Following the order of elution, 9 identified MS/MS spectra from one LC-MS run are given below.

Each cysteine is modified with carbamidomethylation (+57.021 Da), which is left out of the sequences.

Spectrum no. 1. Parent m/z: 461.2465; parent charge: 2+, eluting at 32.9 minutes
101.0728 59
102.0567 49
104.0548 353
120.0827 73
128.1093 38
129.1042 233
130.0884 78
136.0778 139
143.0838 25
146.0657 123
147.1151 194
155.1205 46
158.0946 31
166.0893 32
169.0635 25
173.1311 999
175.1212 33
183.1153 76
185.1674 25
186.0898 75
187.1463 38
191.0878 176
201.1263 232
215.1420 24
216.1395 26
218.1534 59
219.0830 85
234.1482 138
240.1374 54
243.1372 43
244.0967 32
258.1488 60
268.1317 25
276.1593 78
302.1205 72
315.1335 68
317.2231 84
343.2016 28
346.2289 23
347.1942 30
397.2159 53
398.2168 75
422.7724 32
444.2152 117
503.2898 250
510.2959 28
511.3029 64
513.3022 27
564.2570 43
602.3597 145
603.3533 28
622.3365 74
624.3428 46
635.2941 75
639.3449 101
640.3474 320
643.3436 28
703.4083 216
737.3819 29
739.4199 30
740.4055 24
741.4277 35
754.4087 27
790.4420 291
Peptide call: MSTVGEGLK (prob. 99%)
PTMs: none; Intensity explained: 38%
Fragment matches:
147.1151: y1+
317.2231: y3+
503.2898: y5+
602.3597: y6+
703.4083: y7+
790.4420: y8+
219.0830: b2+
129.1042: y1-H2O+
130.0884: y1-NH3+
343.2016: y7-H2O++
302.1205: b3-H2O+
191.0878: a2+
240.1374: internal TVG-H2O
244.0967: internal GEG
258.1488: internal TVG
102.0567: immonium E
104.0548: immonium M

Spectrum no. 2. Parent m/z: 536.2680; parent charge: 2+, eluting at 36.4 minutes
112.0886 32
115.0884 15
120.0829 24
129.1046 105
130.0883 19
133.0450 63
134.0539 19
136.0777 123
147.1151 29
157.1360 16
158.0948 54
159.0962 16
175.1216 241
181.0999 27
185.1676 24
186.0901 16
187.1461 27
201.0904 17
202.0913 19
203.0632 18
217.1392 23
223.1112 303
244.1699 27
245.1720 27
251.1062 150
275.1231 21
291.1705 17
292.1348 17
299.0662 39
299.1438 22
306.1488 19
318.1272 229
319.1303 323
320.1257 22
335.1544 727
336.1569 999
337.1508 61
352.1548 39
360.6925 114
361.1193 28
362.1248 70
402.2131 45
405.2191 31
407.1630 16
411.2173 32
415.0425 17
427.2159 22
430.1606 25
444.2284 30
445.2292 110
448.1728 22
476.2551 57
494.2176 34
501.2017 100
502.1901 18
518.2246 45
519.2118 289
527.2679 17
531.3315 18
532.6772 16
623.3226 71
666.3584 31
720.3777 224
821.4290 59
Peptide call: SYTPFANSGK (prob. 99%)
PTMs: none; Intensity explained: 26%; Protein's organism: Brochothrix thermosphacta
Fragment matches:
147.1151: y1+
291.1705: y3+
405.2191: y4+
476.2551: y5+
623.3226: y6+
720.3777: y7+
360.6925: y7++
821.4290: y8+
411.2173: y8++
251.1062: b2+
352.1548: b3+
129.1046: y1-H2O+
130.0883: y1-NH3+
402.2131: y8-H2O++
223.1112: a2+
120.0829: immonium F
136.0777: immonium Y

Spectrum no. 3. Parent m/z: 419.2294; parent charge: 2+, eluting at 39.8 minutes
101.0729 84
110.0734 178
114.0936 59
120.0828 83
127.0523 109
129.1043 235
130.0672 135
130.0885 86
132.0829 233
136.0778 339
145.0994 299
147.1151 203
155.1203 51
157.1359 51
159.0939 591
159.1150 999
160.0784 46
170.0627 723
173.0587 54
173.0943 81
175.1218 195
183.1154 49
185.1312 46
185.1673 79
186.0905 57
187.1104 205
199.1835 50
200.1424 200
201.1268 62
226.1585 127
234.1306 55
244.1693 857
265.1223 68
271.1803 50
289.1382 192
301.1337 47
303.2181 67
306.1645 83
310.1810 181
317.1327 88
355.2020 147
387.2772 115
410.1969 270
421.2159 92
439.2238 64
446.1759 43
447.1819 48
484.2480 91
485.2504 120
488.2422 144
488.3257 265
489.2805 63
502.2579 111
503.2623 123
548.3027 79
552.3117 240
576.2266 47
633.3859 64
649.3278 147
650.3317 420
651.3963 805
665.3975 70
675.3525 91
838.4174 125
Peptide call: GDILEYK (prob. 90%)
PTMs: none; Intensity explained: 14%; Protein's organism: Brochothrix thermosphacta
Fragment matches:
147.1151: y1+
310.1810: y2+
439.2238: y3+
552.3117: y4+
665.3975: y5+
173.0587: b2+
129.1043: y1-H2O+
130.0885: y1-NH3+
421.2159: y3-H2O+
136.0778: immonium Y

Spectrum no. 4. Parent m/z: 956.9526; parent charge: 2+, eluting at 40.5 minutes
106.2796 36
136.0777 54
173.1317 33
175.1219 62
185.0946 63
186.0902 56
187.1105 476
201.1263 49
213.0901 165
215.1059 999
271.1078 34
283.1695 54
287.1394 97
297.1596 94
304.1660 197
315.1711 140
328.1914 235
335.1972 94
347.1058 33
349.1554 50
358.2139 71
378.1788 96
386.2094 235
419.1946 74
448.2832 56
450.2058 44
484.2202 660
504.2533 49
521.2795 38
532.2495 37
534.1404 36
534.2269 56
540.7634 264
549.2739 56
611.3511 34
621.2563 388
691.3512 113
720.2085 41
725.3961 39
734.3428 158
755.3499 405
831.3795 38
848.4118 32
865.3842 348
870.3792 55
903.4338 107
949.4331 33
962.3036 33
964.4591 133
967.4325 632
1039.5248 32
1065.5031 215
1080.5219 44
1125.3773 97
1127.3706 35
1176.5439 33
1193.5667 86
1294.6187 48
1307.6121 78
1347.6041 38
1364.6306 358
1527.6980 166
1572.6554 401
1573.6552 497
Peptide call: VTNAYGNQTVMISDDER (prob. 99%)
PTMs: none; Intensity explained: 40%
Fragment matches:
175.1219: y1+
304.1660: y2+
419.1946: y3+
534.2269: y4+
621.2563: y5+
734.3428: y6+
865.3842: y7+
964.4591: y8+
1065.5031: y9+
1193.5667: y10+
1307.6121: y11+
1364.6306: y12+
1527.6980: y13+
201.1263: b2+
315.1711: b3+
386.2094: b4+
549.2739: b5+
287.1394: y2-NH3+
1176.5439: y10-NH3+
1347.6041: y12-NH3+
755.3499: y13-H2O++
297.1596: b3-H2O+
532.2495: b5-NH3+
831.3795: b8-NH3+
173.1317: a2+
358.2139: a4+
521.2795: a5+
349.1554: internal NAY
450.2058: internal TNAY
136.0777: immonium Y

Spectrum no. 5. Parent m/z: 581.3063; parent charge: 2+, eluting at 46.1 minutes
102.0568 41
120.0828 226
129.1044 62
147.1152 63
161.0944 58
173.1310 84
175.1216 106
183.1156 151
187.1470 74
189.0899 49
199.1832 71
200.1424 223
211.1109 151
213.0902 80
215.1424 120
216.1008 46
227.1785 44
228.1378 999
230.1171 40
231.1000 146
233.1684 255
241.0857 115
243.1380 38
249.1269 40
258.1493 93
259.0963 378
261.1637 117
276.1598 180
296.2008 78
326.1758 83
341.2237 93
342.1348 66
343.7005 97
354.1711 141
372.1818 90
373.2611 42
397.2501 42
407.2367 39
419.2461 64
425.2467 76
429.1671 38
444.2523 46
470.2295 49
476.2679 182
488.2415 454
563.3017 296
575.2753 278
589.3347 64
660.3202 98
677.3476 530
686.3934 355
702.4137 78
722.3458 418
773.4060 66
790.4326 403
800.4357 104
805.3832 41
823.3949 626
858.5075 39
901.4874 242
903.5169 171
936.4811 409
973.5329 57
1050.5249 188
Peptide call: EEILNSGPFR (prob. 99%)
PTMs: none; Intensity explained: 37%
Fragment matches:
175.1216: y1+
419.2461: y3+
476.2679: y4+
563.3017: y5+
677.3476: y6+
790.4326: y7+
903.5169: y8+
259.0963: b2+
372.1818: b3+
660.3202: y6-NH3+
773.4060: y7-NH3+
241.0857: b2-H2O+
354.1711: b3-H2O+
823.3949: b8-NH3+
102.0568: a1+
231.1000: a2+
341.2237: internal ILN
120.0828: immonium F

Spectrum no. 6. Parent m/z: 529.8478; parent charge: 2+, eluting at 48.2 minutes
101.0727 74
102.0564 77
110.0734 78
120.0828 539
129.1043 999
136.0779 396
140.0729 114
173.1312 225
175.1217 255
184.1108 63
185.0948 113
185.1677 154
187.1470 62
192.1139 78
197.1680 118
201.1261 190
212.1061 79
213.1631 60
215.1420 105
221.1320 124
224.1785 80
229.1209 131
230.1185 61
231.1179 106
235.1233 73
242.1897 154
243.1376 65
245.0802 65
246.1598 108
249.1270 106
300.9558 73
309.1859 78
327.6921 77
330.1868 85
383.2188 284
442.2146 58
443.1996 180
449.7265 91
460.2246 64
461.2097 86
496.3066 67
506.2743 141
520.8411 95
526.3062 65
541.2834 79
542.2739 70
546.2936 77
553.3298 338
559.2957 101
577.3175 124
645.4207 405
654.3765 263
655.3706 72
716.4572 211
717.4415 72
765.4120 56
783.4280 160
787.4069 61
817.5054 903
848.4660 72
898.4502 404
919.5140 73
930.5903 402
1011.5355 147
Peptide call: KLTAPFILR (prob. 99%)
PTMs: none; Intensity explained: 29%
Fragment matches:
175.1217: y1+
645.4207: y5+
716.4572: y6+
817.5054: y7+
930.5903: y8+
242.1897: b2+
224.1785: b2-H2O+
520.8411: precursor-H2O++
120.0828: immonium F

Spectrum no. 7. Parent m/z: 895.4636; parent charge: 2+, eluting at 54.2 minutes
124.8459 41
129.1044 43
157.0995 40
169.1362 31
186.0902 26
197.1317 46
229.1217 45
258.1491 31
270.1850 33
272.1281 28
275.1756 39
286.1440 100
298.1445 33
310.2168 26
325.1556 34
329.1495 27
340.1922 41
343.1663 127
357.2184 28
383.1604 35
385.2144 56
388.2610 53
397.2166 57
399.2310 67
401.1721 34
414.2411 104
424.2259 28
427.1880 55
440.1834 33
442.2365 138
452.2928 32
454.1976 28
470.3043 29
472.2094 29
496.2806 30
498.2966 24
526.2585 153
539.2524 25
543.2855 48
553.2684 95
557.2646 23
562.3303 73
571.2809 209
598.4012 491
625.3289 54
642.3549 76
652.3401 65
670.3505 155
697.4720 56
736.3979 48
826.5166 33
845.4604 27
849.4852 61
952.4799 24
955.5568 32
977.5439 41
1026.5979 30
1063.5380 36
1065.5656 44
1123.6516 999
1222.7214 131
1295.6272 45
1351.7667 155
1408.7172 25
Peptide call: GQPVITMSMGELGQVSR (prob. 90%)
PTMs: none; Intensity explained: 3%; Protein's organism: Brochothrix thermosphacta
Fragment matches:
845.4604: y8+
1063.5380: y10+
1295.6272: y12+
1408.7172: y13+
186.0902: b2+

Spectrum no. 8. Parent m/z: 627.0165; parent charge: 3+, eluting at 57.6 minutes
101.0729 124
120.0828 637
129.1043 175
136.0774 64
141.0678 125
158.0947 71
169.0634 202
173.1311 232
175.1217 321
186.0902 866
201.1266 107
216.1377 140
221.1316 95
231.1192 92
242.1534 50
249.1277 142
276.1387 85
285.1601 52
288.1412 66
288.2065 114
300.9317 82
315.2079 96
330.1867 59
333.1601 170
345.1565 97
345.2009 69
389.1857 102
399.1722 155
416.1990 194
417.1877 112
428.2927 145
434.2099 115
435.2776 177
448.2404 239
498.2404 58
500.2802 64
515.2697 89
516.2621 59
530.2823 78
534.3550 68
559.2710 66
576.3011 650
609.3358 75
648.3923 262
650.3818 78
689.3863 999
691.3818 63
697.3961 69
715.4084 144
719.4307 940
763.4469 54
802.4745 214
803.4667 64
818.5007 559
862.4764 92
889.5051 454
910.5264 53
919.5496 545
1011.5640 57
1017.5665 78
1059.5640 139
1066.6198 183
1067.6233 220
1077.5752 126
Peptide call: SKVLGTEFQSILQCIR (prob. 99%)
PTMs: only the fixed ones; Intensity explained: 47%; Protein's organism: Brochothrix thermosphacta
Fragment matches:
175.1217: y1+
288.2065: y2+
448.2404: y3+
576.3011: y4+
689.3863: y5+
345.2009: y5++
802.4745: y6+
889.5051: y7+
1017.5665: y8+
216.1377: b2+
315.2079: b3+
428.2927: b4+
715.4084: b7+
862.4764: b8+
1077.5752: b10+
158.0947: y1-NH3+
559.2710: y4-NH3+
500.2802: y8-H2O++
697.3961: b7-H2O+
1059.5640: b10-H2O+
530.2823: b10-H2O++
173.1311: internal SI-CO
201.1266: internal SI
242.1534: internal LQ
276.1387: internal FQ
515.2697: internal ILQC
101.0729: immonium Q
120.0828: immonium F
Likely interfering peptide: ANFTVANVFLR/2 at m/z 626.36, with b2+ 186.0902, b3+ 333.1601, b4+ 434.2099, y3+ 435.2776, y5+ 648.3923, y6+ 719.4307, y7+ 818.5007, y8+ 919.5496, y9+ 1066.6198

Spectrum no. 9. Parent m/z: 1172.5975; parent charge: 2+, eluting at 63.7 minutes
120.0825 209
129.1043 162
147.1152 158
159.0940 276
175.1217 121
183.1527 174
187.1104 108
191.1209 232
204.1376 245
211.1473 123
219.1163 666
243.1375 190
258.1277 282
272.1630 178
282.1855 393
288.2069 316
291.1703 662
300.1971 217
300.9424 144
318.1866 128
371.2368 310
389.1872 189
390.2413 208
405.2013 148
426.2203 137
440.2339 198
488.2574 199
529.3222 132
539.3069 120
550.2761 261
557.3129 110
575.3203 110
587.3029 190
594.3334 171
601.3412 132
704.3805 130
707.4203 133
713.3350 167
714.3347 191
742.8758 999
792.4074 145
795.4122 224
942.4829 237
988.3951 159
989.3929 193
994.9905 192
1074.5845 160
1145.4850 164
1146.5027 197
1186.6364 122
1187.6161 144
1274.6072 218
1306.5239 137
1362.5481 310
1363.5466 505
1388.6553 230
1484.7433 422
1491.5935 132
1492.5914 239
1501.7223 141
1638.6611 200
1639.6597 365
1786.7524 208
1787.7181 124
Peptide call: LELPYQVLSM(+15.99)CTADLGFTAAK (prob. 90%)
PTMs: oxidation on M10; Intensity explained: 12%; Protein's organism: Brochothrix thermosphacta
Fragment matches:
147.1152: y1+
390.2413: y4+
594.3334: y6+
707.4203: y7+
1501.7223: y14+
994.9905: y18++
243.1375: b2+
129.1043: y1-H2O+
272.1630: y3-NH3+
120.0825: immonium F
Likely interfering peptide: VSIAWFFEGCGVCDYCVSGK/2 at m/z 1171.02, with b2+ 187.1104, y2+ 204.1376, y3+ 291.1703, b3+ 300.1971, b4+ 371.2368, y5+ 550.2761, b5+ 557.3129, y6+ 713.3350, y8+ 988.3951

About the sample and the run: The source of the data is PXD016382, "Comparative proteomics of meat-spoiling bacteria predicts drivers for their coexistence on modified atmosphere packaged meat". Sample conditions: material: bacterial cells; medium: meat simulation medium; time: exponential growth phase. Enzyme used for proteolysis: trypsin. Fragment spectra were generated by HCD and measured on Q Exactive HF-X.